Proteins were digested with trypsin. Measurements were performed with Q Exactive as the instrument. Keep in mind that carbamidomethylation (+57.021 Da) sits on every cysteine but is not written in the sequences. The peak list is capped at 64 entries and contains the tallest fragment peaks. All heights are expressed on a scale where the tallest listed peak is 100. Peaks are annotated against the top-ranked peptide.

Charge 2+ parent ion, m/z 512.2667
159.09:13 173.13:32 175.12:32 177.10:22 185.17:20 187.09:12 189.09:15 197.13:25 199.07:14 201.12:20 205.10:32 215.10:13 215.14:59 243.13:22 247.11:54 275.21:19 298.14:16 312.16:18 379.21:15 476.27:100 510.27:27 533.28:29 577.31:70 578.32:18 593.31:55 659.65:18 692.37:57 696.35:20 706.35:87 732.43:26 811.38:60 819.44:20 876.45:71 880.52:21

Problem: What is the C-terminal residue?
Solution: It is arginine (R).

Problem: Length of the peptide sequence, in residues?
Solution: Residues: 9.

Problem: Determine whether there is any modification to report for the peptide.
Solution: No, none to report.

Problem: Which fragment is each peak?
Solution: 175.12 = y1; 379.21 = y3; 476.27 = y4; 577.31 = y5; 706.35 = y6; 819.44 = y7; 876.45 = y8; 205.10 = b2; 187.09 = b2-H2O; 177.10 = a2; 215.14 = int(LE-CO); 243.13 = int(LE)

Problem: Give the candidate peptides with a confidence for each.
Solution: FGLETPFGR (0.99)

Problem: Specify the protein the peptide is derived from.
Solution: Mechanosensitive ion channel MscS domain-containing protein (THAPSDRAFT_20567, B8BSQ0, Thalassiosira pseudonana), residues 1037 to 1045.

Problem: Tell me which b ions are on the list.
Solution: b2.

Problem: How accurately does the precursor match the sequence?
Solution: The computed m/z is 512.2665; the error is therefore +0.3 ppm.

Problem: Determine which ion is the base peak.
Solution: That's y4 at m/z 476.27, in other words the last 4 residues (PFGR), charge 1+.